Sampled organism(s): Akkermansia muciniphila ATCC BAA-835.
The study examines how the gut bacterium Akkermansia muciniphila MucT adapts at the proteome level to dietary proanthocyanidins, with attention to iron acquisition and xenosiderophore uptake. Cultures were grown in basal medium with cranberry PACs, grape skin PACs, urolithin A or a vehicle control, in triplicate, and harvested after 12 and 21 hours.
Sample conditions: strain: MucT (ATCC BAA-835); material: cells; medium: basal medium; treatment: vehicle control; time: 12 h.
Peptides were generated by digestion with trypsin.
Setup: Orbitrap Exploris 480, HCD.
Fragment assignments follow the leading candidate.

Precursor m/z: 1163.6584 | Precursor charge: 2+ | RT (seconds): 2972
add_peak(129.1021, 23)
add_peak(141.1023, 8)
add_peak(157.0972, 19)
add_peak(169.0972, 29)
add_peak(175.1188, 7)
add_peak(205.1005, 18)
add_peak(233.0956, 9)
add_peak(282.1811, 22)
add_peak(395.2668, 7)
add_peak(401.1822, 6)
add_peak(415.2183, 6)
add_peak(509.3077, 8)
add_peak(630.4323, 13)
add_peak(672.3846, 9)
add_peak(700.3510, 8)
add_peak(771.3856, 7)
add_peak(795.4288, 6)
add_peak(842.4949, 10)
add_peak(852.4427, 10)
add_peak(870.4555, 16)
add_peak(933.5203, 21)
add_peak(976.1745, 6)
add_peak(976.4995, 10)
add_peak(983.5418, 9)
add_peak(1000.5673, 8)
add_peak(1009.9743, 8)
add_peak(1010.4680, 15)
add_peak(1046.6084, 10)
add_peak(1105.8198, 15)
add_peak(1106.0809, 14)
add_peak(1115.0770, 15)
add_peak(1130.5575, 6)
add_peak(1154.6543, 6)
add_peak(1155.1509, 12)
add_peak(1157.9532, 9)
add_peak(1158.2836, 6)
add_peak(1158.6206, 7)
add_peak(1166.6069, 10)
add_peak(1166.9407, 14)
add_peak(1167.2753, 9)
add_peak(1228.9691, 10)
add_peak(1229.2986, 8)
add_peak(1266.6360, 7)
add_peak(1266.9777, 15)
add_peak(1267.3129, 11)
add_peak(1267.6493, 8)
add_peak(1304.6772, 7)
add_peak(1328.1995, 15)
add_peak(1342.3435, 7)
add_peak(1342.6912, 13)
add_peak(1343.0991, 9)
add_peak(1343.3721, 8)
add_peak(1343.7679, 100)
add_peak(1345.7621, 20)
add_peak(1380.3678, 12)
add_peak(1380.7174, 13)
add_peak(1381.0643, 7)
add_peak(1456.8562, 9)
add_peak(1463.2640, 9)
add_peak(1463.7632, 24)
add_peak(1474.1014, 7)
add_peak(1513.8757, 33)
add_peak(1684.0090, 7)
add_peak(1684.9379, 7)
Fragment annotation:
| m/z | ion |
|---|---|
| 175.1188 | y1 |
| 630.4323 | y5 |
| 933.5203 | y8 |
| 1046.6084 | y9 |
| 1343.7679 | y12 |
| 672.3846 | y12++ |
| 1456.8562 | y13 |
| 1513.8757 | y14 |
| 842.4949 | y16++ |
| 415.2183 | b4 |
| 700.3510 | b7 |
| 870.4555 | b9 |
| 983.5418 | b10 |
| 795.4288 | b8-H2O |
| 852.4427 | b9-H2O |
| 1154.6543 | precursor-H2O++ |
| 1155.1509 | precursor-NH3++ |
Leading candidate: LVDSLDGLGLPSLIGMDKLTLR
Reliability: 90%
Calculated monoisotopic mass: 2325.2978 Da
Error: +1.9 ppm
Bond coverage: 10 of 21
Source protein: UTP--glucose-1-phosphate uridylyltransferase (Amuc_1741, B2UMK3)
Protein's organism: Akkermansia muciniphila
Neutral mass: 2325.302 Da
Order not fixed by the main ion series: L1-S4, L5-D6, P11-L13, G15-D17, K18-L21